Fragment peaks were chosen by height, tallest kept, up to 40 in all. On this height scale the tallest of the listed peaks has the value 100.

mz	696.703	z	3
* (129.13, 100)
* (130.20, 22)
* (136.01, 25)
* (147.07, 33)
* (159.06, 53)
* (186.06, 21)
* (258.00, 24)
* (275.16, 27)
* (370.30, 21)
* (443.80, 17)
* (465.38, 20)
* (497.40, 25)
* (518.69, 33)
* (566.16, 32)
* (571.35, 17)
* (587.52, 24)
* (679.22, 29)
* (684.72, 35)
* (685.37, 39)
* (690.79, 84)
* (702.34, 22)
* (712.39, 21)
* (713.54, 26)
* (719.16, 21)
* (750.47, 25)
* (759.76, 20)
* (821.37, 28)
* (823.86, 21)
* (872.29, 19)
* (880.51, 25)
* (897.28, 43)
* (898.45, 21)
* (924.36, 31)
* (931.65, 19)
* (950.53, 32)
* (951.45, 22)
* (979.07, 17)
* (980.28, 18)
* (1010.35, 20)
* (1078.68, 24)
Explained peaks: {"y1-H2O": 129.13, "Y immonium": 136.01, "y1": 147.07, "y2": 275.16, "b5": 571.35, "y5 or y10-H2O++": 587.52, "b6": 685.37, "prec-H2O+++": 690.79, "y12++": 702.34, "y6": 750.47, "y13++": 759.76, "y7": 821.37, "y14++": 823.86, "b8": 897.28, "b8 13C": 898.45, "y16++": 924.36, "y8": 950.53, "y8 13C": 951.45, "y9": 1078.68}
Putative IDs:
#1 KLAEENPDLQEAYIAKQK - high, 99%
Modified residues: none
Theoretical neutral mass: 2087.0899 Da
Explained intensity: 55%
Backbone bonds with an ion: 11 of 17
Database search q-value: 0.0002
Measured neutral mass: 2087.087 Da

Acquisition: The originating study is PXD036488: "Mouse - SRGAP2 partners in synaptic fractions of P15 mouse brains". Sample organism: Mus musculus. Experimental condition: strain: Swiss; material: brain synaptic membrane fraction; time: postnatal day 15; extract: co-immunoprecipitation, on-bead tryptic digest. Proteins were digested with trypsin. Data were collected with HCD fragmentation on Orbitrap Fusion. Low-resolution MS/MS; allow 0.5 m/z on fragment masses.